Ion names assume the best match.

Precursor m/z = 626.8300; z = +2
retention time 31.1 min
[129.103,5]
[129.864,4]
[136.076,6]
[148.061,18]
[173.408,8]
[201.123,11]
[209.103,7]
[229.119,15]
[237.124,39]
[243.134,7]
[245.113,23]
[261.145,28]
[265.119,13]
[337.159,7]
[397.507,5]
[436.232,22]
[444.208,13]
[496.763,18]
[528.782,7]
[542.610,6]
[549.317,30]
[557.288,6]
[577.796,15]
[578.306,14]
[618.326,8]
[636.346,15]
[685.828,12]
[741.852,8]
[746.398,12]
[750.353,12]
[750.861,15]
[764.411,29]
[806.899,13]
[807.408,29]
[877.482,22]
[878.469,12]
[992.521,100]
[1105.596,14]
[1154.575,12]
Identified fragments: 992.521 b9, 549.317 b5, 764.411 b7, 261.145 y2, 436.232 b4, 877.482 b8, 496.763 b9(2+), 148.061 y1, 636.346 b6, 229.119 int. LD, 1105.596 b10, 444.208 int. SQLD, 746.398 b7-H2O, 201.123 int. LS, 618.326 prec-NH3(2+), 243.134 y2-H2O, 337.159 b3, 209.103 b2
Best hit: AHQVLSQLDLE, 99%
Formula: C54H89N15O19
Error: -0.4 ppm
Explained intensity: 59%
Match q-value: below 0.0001
Protein: 50S ribosomal protein L29 (FEAC_23590, A0A0D8FRI3)
Protein's organism: Ferrimicrobium acidiphilum
Precursor neutral mass: 1251.645 Da

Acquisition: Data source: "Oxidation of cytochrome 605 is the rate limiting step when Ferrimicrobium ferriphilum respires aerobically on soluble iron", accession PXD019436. The sample derives from Ferrimicrobium acidiphilum DSM 19497. Sample details: strain: DSM 19497; material: cells. Cleavage enzyme: trypsin. Run on Orbitrap Fusion, fragmented with HCD.